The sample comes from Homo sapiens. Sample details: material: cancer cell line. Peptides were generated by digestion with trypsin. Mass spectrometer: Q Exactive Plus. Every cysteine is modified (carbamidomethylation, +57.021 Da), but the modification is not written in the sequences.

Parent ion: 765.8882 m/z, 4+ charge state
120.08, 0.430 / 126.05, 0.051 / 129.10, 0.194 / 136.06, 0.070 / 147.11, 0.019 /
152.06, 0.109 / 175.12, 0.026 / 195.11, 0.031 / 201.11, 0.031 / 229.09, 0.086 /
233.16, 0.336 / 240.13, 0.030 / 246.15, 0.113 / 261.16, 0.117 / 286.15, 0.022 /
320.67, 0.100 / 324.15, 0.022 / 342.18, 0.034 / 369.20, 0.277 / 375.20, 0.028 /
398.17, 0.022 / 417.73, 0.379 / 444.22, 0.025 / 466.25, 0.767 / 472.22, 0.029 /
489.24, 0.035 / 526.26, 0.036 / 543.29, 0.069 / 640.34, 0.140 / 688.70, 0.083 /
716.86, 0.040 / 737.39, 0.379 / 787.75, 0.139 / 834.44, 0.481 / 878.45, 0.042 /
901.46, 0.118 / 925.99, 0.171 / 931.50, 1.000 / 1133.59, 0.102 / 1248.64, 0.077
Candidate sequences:
  FLNNIS(ph)LDGRPPSLGPGGEKPPPPPAEAR 85%
  another sequence or form 15%
Modified residues: phosphorylation on S6; Molecular formula: C133H211N38O43P; Calculated mass: 3059.5230 Da; Explained intensity: 82%; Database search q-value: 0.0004; Protein match: CDK5 and ABL1 enzyme substrate 2 (CABLES2, Q9BTV7); Location: 51-79; Taxon: Homo sapiens; Termini: one end was not made by the enzyme
Fragment assignments:
931.50	y9
466.25	y9++
834.44	y8
120.08	imm(F)
417.73	y8++
737.39	y7
233.16	a2
369.20	y7++
925.99	y19++
640.34	y6
261.16	b2
246.15	y2
320.67	y6++
229.09	internal NN
688.70	y21+++
543.29	y5
526.26	y5-NH3
489.24	b4
342.18	internal LNN
195.11	internal PP
472.22	b4-NH3
375.20	b3
175.12	y1